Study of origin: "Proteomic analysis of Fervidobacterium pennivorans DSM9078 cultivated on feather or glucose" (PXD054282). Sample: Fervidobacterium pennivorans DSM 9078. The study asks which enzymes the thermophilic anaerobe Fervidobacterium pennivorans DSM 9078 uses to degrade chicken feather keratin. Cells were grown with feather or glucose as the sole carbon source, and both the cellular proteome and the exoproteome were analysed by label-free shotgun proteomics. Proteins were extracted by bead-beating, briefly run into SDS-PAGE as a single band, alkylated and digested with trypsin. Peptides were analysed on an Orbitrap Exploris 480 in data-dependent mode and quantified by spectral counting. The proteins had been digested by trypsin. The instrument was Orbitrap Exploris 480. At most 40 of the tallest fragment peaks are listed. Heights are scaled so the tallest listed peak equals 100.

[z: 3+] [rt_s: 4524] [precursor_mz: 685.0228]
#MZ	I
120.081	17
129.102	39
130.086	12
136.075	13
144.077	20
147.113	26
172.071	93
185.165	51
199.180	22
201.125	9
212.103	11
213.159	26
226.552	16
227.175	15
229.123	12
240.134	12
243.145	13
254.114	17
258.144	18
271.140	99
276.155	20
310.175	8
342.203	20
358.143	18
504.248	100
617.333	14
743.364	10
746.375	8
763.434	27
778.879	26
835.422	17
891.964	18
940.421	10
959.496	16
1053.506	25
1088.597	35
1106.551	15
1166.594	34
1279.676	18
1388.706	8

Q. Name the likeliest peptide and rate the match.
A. {"NGVILANAGHFNVEIPMEK": "secure, 99%"}

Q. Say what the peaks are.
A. 120.08 (imm(F)); 129.10 (y1-H2O); 130.09 (y1-NH3); 144.08 (a2); 147.11 (y1); 172.07 (b2); 199.18 (internal IL-CO); 227.18 (internal IL); 243.15 (a3); 254.11 (b3-NH3); 258.14 (y2-H2O); 271.14 (b3); 276.16 (y2); 358.14 (internal PME); 504.25 (y4); 617.33 (y5); 743.36 (y13^2+); 746.38 (y6); 778.88 (y14^2+); 835.42 (y15^2+); 891.96 (y16^2+); 1106.55 (y9)
Apparently also in the isolation window: LVEVLINGEPIDPEKVYK/3 at m/z 685.71, with 213.16 (b2); 310.18 (y2); 342.20 (b3); 763.43 (y6); 1088.60 (y9); 1388.71 (y12)